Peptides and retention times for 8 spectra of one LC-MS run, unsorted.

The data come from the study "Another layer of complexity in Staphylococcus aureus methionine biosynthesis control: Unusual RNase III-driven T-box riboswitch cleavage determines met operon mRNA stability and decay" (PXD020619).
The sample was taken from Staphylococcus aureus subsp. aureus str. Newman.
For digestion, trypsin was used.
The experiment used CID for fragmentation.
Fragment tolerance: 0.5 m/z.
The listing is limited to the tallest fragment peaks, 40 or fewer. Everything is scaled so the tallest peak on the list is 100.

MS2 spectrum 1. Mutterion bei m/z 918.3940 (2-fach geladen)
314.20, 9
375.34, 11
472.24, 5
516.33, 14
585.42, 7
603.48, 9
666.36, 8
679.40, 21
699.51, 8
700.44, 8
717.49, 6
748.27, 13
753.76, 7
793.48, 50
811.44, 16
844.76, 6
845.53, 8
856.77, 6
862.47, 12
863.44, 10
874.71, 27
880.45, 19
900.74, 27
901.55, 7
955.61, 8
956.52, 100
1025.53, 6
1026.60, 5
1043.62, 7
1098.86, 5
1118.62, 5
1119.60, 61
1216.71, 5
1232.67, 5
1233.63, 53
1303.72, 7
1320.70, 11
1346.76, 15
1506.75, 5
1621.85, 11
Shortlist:
* TIDC[Carbamidomethyl]LNYYNYSDER[Label:13C(6)15N(4)], probability 99%
What each peak is: 956.52 is y(7); 1119.60 is y(8); 1233.63 is y(9); 793.48 is y(6); 679.40 is y(5); 880.45 is b(7); 811.44 is y(12)++; 1346.76 is y(10); 516.33 is y(4); 862.47 is b(7)-H2O; 1320.70 is b(10); 1621.85 is y(12); 314.20 is y(2); 603.48 is b(5); 700.44 is b(6)-NH3; 699.51 is b(6)-H2O; 585.42 is b(5)-H2O; 1303.72 is b(10)-NH3; 1043.62 is b(8); 717.49 is b(6); 1025.53 is b(8)-H2O; 1506.75 is y(11); 1216.71 is y(9)-NH3; 472.24 is b(4)-H2O
Eluted at 86.1 min

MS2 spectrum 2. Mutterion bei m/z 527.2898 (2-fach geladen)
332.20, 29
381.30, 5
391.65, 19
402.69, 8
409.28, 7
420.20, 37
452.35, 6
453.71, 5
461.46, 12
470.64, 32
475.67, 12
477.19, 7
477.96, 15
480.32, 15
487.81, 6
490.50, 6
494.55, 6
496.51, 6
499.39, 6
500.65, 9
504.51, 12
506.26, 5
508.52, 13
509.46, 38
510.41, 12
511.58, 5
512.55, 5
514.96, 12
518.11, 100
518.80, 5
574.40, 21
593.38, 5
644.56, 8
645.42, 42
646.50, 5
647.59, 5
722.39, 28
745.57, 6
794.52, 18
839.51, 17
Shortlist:
* LTGHAIEFR[Label:13C(6)15N(4)], probability 99%
What each peak is: 518.11 is prec-H2O++; 645.42 is y(5); 420.20 is y(7)++; 470.64 is y(8)++; 332.20 is y(2); 722.39 is b(7); 574.40 is y(4); 839.51 is y(7); 480.32 is b(5); 409.28 is b(4); 452.35 is a(5); 381.30 is a(4); 593.38 is b(6); 646.50 is y(5) 13C
Eluted at 45.6 min

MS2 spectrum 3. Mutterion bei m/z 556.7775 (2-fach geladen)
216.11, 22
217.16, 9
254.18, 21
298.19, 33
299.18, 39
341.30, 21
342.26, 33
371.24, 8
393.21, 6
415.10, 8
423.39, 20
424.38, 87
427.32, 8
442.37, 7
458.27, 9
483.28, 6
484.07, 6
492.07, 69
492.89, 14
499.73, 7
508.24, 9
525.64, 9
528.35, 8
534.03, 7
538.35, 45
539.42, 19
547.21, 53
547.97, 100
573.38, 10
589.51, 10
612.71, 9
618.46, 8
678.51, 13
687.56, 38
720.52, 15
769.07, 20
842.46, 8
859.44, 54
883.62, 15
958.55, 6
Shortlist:
* NDYTHIDVK[Label:13C(6)15N(2)], probability 99%
What each peak is: 547.97 is prec-H2O++; 859.44 is b(7); 254.18 is y(2); 720.52 is y(6); 883.62 is y(7); 842.46 is b(7)-NH3; 499.73 is y(8)++; 442.37 is y(7)++; 958.55 is b(8); 393.21 is b(3)
Eluted at 47.7 min

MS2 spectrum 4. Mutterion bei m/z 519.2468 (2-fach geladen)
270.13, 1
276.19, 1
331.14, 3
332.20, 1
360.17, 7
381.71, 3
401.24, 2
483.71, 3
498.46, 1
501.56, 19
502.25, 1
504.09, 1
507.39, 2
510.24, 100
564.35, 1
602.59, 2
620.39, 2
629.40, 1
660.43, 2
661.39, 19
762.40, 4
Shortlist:
* QFTPYMDK[Label:13C(6)15N(2)], probability 99%
What each peak is: 510.24 is prec-H2O++; 661.39 is y(5); 360.17 is b(3)-NH3; 762.40 is y(6); 331.14 is y(5)++; 381.71 is y(6)++; 401.24 is y(3)
Eluted at 58.4 min

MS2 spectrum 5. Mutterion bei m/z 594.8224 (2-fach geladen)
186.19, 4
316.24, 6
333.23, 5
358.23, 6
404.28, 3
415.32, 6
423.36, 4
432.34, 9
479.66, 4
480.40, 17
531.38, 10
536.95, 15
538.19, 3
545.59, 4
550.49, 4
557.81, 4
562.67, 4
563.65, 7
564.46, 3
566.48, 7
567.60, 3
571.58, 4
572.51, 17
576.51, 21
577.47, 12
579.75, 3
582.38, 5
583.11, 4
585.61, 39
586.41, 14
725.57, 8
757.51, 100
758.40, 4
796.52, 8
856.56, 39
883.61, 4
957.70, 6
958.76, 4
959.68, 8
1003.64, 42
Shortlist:
* [Carbamidomethyl]-KFVPEGIEGR, probability 90%
What each peak is: 757.51 is y(7); 1003.64 is y(9); 856.56 is y(8); 585.61 is prec-H2O++; 531.38 is y(5); 432.34 is b(3); 316.24 is b(2)-NH3; 415.32 is b(3)-NH3; 957.70 is b(8); 333.23 is b(2); 758.40 is y(7) 13C; 186.19 is b(1); 958.76 is b(8) 13C; 404.28 is a(3)
Eluted at 53.5 min

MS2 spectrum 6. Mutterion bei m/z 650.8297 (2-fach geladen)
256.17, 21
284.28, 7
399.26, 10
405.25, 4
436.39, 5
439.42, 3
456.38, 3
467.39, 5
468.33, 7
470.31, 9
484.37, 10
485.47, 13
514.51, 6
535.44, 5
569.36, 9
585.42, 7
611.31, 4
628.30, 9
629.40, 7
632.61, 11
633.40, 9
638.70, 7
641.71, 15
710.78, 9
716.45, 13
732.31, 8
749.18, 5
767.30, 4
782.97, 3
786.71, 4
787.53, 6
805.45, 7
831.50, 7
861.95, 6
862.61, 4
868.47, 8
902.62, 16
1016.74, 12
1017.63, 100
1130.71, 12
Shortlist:
* LGLDDEINFEK[Label:13C(6)15N(2)], probability 98%
What each peak is: 1017.63 is y(8); 902.62 is y(7); 641.71 is prec-H2O++; 1130.71 is y(9); 399.26 is b(4); 585.42 is y(10)-H2O++; 787.53 is y(6); 514.51 is b(5)
Eluted at 93.5 min

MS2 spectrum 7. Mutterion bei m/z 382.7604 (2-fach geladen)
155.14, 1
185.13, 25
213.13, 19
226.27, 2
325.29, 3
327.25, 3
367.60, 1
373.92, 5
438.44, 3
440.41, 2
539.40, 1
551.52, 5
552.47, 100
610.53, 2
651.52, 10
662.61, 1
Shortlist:
* LVNIVAK[Label:13C(6)15N(2)], probability 99%
What each peak is: 552.47 is y(5); 185.13 is a(2); 213.13 is b(2); 651.52 is y(6); 373.92 is prec-H2O++; 325.29 is y(3); 438.44 is y(4); 327.25 is b(3); 226.27 is y(2); 440.41 is b(4); 610.53 is b(6); 539.40 is b(5)
Eluted at 44.9 min

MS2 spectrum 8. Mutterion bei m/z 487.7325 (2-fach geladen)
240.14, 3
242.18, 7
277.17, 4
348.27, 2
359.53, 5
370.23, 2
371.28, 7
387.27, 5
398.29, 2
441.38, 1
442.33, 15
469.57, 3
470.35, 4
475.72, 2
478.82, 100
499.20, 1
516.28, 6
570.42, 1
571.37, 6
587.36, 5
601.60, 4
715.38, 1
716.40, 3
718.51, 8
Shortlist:
* QQFEAEGR[Label:13C(6)15N(4)], probability 99%
What each peak is: 478.82 is prec-H2O++; 442.33 is y(4); 718.51 is y(6); 371.28 is y(3); 242.18 is y(2); 571.37 is y(5); 516.28 is b(4)-NH3; 587.36 is b(5)-NH3; 387.27 is b(3)-NH3; 240.14 is b(2)-NH3; 716.40 is b(6)-NH3; 715.38 is b(6)-H2O
Eluted at 28.0 min